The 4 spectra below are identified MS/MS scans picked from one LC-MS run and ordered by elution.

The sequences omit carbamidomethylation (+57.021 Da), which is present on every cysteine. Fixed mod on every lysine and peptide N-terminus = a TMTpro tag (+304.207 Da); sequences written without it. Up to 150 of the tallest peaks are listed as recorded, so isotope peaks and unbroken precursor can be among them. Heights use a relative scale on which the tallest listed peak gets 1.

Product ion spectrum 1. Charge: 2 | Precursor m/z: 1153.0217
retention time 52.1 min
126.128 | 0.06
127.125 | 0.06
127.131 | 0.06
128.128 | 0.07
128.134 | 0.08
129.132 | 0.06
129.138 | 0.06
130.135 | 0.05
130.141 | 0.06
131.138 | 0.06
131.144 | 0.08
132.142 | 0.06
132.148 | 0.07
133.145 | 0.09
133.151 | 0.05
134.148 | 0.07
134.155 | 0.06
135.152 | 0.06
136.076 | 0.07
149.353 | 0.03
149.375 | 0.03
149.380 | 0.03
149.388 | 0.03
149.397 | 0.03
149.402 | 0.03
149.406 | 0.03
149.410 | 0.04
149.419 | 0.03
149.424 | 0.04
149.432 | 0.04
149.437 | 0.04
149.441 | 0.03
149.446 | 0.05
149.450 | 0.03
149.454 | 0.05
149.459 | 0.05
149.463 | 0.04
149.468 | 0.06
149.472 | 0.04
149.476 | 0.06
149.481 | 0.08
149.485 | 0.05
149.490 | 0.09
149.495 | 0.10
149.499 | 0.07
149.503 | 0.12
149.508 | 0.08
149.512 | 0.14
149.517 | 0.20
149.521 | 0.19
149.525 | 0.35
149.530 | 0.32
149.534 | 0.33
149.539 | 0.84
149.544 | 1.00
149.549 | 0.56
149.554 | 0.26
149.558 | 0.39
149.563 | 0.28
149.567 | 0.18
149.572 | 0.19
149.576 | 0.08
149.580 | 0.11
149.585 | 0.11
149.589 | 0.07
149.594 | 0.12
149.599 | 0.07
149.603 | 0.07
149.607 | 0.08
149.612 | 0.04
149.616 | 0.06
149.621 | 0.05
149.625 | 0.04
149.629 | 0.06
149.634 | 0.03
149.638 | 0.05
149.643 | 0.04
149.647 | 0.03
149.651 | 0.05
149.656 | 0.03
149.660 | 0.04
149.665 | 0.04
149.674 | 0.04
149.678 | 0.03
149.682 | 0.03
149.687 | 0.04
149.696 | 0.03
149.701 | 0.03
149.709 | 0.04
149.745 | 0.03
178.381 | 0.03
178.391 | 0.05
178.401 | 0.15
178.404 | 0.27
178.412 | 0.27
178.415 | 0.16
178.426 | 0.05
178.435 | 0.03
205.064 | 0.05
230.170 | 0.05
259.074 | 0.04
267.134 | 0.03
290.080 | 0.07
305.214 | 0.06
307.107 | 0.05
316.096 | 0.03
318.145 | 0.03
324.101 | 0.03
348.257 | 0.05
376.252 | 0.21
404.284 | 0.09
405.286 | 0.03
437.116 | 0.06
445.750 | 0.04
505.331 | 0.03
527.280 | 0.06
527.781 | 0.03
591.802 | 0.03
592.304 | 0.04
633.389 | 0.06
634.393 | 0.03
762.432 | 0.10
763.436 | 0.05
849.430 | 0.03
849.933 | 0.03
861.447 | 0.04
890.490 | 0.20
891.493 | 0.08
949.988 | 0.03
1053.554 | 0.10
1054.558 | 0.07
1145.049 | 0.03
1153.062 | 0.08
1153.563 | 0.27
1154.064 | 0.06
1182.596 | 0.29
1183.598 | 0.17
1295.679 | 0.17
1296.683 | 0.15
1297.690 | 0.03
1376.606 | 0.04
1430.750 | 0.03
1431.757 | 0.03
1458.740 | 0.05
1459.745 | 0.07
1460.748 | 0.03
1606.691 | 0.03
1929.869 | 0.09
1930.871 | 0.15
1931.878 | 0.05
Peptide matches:
  VTQEQYELYCEM(+15.99)GSTF [85%]
Fragment matches: reporter (126.128) | reporter (127.125) | reporter (127.131) | reporter (128.128) | reporter (128.134) | reporter (129.132) | reporter (129.138) | reporter (130.135) | reporter (130.141) | reporter (131.138) | reporter (131.144) | reporter (132.142) | reporter (132.148) | reporter (133.145) | reporter (133.151) | reporter (134.148) | reporter (134.155) | reporter (135.152) | immonium Y (136.076) | y2 (267.134) | tag ion (305.214) | b1 (404.284) | b1 M+1 (405.286) | b2 (505.331) | b3 (633.389) | b3 M+1 (634.393) | b4 (762.432) | b4 M+1 (763.436) | b5 (890.490) | b5 M+1 (891.493) | b6 (1053.554) | b6 M+1 (1054.558) | b7 (1182.596) | b7 M+1 (1183.598) | b8 (1295.679) | b8 M+1 (1296.683) | b8 M+2 (1297.690) | a9 (1430.750) | a9 M+1 (1431.757) | b9 (1458.740) | b9 M+1 (1459.745) | b9 M+2 (1460.748)

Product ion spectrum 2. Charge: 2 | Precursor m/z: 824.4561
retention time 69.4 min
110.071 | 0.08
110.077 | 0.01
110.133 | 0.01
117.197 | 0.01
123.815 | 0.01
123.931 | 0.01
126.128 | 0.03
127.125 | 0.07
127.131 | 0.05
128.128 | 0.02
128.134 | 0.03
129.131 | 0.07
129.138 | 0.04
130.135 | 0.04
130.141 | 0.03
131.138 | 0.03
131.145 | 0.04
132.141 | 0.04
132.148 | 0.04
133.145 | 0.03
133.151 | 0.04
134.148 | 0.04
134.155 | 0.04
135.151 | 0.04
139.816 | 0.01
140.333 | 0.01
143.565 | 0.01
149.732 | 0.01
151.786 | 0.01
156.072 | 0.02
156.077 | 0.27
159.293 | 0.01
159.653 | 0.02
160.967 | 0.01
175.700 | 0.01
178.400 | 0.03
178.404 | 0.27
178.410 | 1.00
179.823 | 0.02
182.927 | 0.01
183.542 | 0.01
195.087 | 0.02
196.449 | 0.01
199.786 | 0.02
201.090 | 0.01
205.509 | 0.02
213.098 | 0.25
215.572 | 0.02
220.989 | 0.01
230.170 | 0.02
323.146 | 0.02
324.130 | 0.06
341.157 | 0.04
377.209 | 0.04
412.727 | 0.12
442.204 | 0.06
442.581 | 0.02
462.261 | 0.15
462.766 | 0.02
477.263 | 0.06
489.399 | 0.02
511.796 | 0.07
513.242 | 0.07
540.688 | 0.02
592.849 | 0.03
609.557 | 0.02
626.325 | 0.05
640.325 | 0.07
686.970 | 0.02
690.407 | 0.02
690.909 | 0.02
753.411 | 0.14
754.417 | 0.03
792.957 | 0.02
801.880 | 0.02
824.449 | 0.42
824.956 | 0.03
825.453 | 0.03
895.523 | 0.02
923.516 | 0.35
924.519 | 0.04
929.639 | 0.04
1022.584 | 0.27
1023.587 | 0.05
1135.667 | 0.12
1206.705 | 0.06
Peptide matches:
  GDYLAVVLATQGH [99%]
Fragment matches: immonium H (110.071) | reporter (126.128) | reporter (127.125) | reporter (127.131) | reporter (128.128) | reporter (128.134) | reporter (129.131) | reporter (129.138) | reporter (130.135) | reporter (130.141) | reporter (131.138) | reporter (131.145) | reporter (132.141) | reporter (132.148) | reporter (133.145) | reporter (133.151) | reporter (134.148) | reporter (134.155) | reporter (135.151) | y1 (156.077) | y2-H2O (195.087) | y2 (213.098) | y3-H2O (323.146) | y3-NH3 (324.130) | y3 (341.157) | y4 (442.204) | b2 (477.263) | y5 (513.242) | y6 (626.325) | b3 (640.325) | b4 (753.411) | b4 M+1 (754.417) | prec^2+ (824.449) | prec^2+ M+1 (824.956) | prec^2+ M+2 (825.453) | a6 (895.523) | b6 (923.516) | b6 M+1 (924.519) | b7 (1022.584) | b7 M+1 (1023.587) | b8 (1135.667) | b9 (1206.705)

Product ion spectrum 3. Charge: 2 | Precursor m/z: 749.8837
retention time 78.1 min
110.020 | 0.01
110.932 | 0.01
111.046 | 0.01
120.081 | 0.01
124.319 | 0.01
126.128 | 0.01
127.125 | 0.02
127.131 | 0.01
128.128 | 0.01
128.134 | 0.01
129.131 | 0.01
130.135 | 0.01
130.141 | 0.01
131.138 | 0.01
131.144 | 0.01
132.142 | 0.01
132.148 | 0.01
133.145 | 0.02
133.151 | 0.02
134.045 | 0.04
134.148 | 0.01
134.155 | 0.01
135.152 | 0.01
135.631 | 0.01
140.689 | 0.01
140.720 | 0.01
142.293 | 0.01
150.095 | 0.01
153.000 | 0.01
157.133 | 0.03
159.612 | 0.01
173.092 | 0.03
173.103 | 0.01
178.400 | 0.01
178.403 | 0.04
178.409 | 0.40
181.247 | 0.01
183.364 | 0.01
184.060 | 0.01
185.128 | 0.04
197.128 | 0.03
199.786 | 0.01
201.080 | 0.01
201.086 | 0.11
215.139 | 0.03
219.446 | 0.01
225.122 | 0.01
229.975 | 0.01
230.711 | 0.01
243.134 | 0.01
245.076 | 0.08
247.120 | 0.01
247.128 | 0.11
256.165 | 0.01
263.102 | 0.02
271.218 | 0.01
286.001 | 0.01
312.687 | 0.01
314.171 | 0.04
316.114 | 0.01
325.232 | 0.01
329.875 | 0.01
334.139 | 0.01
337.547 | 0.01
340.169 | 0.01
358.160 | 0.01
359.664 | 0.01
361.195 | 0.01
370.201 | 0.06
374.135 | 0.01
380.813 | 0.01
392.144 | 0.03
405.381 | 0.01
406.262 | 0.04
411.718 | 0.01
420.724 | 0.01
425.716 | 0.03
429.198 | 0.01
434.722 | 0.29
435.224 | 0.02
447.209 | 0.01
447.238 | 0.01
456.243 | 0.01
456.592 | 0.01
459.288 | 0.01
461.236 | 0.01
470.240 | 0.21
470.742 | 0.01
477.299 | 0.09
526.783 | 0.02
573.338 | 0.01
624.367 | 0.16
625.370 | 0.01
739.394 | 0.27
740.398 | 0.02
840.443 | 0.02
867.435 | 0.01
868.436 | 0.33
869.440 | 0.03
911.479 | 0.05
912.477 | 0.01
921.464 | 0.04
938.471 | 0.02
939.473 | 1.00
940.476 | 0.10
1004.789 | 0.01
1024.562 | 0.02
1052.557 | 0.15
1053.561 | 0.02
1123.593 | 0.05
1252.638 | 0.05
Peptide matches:
  TAFDEAIAELD [99%]
Fragment matches: immonium F (120.081) | reporter (126.128) | reporter (127.125) | reporter (127.131) | reporter (128.128) | reporter (128.134) | reporter (129.131) | reporter (130.135) | reporter (130.141) | reporter (131.138) | reporter (131.144) | reporter (132.142) | reporter (132.148) | reporter (133.145) | reporter (133.151) | reporter (134.148) | reporter (134.155) | reporter (135.152) | int AI-CO (157.133) | int EA-CO (173.092) | int AI (185.128) | int EA (201.086) | int EL-CO (215.139) | int EL-H2O (225.122) | int EL (243.134) | int DE (245.076) | y2 (247.128) | int AIA (256.165) | int FD (263.102) | int EAI (314.171) | int DEA (316.114) | int AFD (334.139) | y3-H2O (358.160) | int FDE-H2O (374.135) | int FDE (392.144) | b1 (406.262) | y4-H2O (429.198) | y4 (447.209) | b2-H2O (459.288) | b2 (477.299) | b3 (624.367) | b3 M+1 (625.370) | b4 (739.394) | b4 M+1 (740.398) | a5 (840.443) | b5 (868.436) | b5 M+1 (869.440) | a6 (911.479) | a6 M+1 (912.477) | b6-H2O (921.464) | b6 (939.473) | b6 M+1 (940.476) | a7 (1024.562) | b7 (1052.557) | b7 M+1 (1053.561) | b8 (1123.593) | b9 (1252.638)

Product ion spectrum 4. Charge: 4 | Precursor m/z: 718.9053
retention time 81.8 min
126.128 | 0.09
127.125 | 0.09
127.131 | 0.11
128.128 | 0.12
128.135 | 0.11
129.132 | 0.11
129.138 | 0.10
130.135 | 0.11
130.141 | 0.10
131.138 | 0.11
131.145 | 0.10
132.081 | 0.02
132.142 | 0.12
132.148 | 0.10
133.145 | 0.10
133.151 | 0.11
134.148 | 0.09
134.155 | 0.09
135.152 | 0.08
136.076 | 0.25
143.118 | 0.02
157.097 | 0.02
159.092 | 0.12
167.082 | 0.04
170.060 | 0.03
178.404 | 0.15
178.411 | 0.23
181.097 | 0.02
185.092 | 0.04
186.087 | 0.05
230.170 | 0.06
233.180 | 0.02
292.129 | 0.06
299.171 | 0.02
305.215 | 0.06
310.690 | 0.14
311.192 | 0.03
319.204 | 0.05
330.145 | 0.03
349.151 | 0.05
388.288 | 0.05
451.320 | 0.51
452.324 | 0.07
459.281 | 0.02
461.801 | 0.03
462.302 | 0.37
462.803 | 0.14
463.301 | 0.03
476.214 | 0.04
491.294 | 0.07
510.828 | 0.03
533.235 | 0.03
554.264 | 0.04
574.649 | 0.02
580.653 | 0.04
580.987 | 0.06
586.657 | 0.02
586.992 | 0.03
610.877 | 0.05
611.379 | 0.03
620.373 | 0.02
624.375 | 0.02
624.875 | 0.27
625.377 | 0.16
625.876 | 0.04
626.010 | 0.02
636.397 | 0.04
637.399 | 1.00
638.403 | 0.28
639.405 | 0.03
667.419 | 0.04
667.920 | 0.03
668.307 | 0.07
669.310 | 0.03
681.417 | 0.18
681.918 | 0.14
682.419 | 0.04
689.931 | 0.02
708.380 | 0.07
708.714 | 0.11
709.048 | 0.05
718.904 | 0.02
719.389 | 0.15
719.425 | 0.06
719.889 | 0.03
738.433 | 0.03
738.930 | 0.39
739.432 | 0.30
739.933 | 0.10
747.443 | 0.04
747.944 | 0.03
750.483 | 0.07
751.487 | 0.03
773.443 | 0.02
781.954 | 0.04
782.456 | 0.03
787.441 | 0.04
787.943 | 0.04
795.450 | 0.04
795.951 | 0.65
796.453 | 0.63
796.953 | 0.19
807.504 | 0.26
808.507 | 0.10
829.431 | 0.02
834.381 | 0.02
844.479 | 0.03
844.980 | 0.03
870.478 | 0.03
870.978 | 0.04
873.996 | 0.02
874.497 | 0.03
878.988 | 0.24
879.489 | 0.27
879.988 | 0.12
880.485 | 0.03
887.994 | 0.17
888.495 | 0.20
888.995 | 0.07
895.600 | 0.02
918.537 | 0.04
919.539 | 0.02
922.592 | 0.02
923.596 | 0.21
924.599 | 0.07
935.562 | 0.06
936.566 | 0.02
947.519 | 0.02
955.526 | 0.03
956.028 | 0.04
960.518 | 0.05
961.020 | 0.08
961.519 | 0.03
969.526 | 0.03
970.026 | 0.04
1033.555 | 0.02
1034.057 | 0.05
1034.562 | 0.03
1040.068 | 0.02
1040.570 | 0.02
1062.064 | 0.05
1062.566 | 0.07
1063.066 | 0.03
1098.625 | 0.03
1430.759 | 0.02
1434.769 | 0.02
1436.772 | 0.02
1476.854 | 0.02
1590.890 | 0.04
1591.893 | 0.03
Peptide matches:
  WKPPMIDNPSYQGIWK [99%]
Fragment matches: reporter (126.128) | reporter (127.125) | reporter (127.131) | reporter (128.128) | reporter (128.135) | reporter (129.132) | reporter (129.138) | reporter (130.135) | reporter (130.141) | reporter (131.138) | reporter (131.145) | reporter (132.142) | reporter (132.148) | reporter (133.145) | reporter (133.151) | reporter (134.148) | reporter (134.155) | reporter (135.152) | immonium Y (136.076) | int PS-CO (157.097) | immonium W (159.092) | int PS-H2O (167.082) | int PS (185.092) | int QG (186.087) | int YQ (292.129) | int QGI (299.171) | tag ion (305.215) | y2-NH3^2+ (310.690) | y2-NH3^2+ M+1 (311.192) | y2^2+ (319.204) | int YQG (349.151) | y1 (451.320) | y1 M+1 (452.324) | b2^2+ (462.302) | b2^2+ M+1 (462.803) | b2^2+ M+2 (463.301) | int PSYQ (476.214) | b1 (491.294) | b3^2+ (510.828) | int PSYQG (533.235) | int PPMID (554.264) | y2-NH3 (620.373) | b5^2+ (624.875) | b5^2+ M+1 (625.377) | b5^2+ M+2 (625.876) | y2 (637.399) | y2 M+1 (638.403) | y2 M+2 (639.405) | int PPMIDN (668.307) | int PPMIDN M+1 (669.310) | b6^2+ (681.417) | b6^2+ M+1 (681.918) | b6^2+ M+2 (682.419) | prec^4+ (718.904) | b7^2+ (738.930) | b7^2+ M+1 (739.432) | b7^2+ M+2 (739.933) | y3 (750.483) | y3 M+1 (751.487) | b8-NH3^2+ (787.441) | b8-NH3^2+ M+1 (787.943) | b8^2+ (795.951) | b8^2+ M+1 (796.453) | b8^2+ M+2 (796.953) | y4 (807.504) | y4 M+1 (808.507) | b9^2+ (844.479) | b9^2+ M+1 (844.980) | b10-H2O^2+ (878.988) | b10-H2O^2+ M+1 (879.489) | b10-H2O^2+ M+2 (879.988) | b10-H2O^2+ M+3 (880.485) | b10^2+ (887.994) | b10^2+ M+1 (888.495) | b10^2+ M+2 (888.995) | a2 (895.600) | y5-NH3 (918.537) | y5-NH3 M+1 (919.539) | b2 (923.596) | b2 M+1 (924.599) | y5 (935.562) | y5 M+1 (936.566) | b11-H2O^2+ (960.518) | b11-NH3^2+ (961.020) | b11-NH3^2+ M+1 (961.519) | b11^2+ (969.526) | b11^2+ M+1 (970.026) | b12^2+ (1033.555) | b12^2+ M+1 (1034.057) | b12^2+ M+2 (1034.562) | b13^2+ (1062.064) | b13^2+ M+1 (1062.566) | b13^2+ M+2 (1063.066) | y6 (1098.625) | b7 (1476.854) | b8 (1590.890) | b8 M+1 (1591.893)

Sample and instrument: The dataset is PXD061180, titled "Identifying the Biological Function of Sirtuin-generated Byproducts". The sample originates from Homo sapiens. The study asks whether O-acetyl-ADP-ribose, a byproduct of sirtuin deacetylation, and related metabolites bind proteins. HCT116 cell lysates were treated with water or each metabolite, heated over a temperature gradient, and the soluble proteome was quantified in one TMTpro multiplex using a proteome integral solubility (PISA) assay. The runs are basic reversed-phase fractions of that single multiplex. Digestion was done with trypsin. Tandem mass spectra were obtained on Orbitrap Fusion Lumos by means of HCD fragmentation.